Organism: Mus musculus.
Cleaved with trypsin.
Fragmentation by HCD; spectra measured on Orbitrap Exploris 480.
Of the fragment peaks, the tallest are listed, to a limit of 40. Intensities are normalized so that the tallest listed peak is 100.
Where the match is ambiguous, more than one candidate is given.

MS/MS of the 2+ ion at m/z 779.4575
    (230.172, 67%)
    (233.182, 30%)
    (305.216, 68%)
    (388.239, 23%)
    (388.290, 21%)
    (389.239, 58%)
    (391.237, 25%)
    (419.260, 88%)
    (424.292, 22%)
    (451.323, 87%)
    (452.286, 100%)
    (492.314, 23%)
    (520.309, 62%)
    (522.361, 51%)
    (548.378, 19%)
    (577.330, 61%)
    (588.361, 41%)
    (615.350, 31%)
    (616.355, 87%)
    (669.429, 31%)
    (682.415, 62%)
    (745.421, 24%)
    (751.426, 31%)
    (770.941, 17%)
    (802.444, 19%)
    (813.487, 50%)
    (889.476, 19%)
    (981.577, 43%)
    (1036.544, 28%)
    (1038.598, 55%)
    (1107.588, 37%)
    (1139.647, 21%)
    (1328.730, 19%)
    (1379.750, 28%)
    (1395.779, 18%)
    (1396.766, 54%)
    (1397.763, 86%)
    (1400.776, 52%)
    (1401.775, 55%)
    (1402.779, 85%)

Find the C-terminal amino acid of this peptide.
That is lysine (K).

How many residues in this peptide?
10 residues.

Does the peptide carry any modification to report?
Yep: a TMTpro tag on the N-terminus and a TMTpro tag on K10.

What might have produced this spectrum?
[TMTpro]-NTGPAGSFAK[TMTpro]
Match probability: 0.99

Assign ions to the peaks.
* 305.22 = tag ion
* 419.26 = b1
* 451.32 = y1
* 492.31 = a2
* 520.31 = b2
* 522.36 = y2
* 577.33 = b3
* 669.43 = y3
* 745.42 = b5
* 770.94 = p-NH3++
* 802.44 = b6
* 813.49 = y5
* 889.48 = b7
* 981.58 = y7
* 1036.54 = b8
* 1038.60 = y8
* 1107.59 = b9
* 1139.65 = y9

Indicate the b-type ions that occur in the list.
b1, b2, b3, b5, b6, b7, b8 and b9.

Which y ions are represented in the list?
y1, y2, y3, y5, y7, y8 and y9.

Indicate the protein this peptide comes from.
Dynein axonemal assembly factor 9 (Dnaaf9, Q7TT23), residues 316 to 325.